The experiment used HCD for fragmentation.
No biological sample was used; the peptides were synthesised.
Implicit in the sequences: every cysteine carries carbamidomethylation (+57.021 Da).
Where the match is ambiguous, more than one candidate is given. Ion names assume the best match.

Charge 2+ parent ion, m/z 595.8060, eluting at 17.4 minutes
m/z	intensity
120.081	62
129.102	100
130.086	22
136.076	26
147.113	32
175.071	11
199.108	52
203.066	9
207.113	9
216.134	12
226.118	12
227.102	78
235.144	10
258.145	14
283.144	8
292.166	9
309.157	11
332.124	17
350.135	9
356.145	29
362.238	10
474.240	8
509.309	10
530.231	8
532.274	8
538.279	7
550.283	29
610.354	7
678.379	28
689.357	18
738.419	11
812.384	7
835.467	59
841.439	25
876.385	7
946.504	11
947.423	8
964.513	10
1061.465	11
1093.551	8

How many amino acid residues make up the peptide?
A total of 11 residues.

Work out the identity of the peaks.
y1+: 147.113
y3+: 362.238
y4+: 509.309
y5+: 610.354
y7+: 738.419
y8+: 835.467
y9+: 964.513
y10+: 1093.551
b2+: 227.102
b3+: 356.145
y1-H2O+: 129.102
y1-NH3+: 130.086
y9-H2O+: 946.504
y9-NH3++: 474.240
y10-H2O++: 538.279
a2+: 199.108
internal SK: 216.134
internal PGA: 226.118
F immonium: 120.081

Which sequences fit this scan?
PEEPGATFSKK
How sure: 99%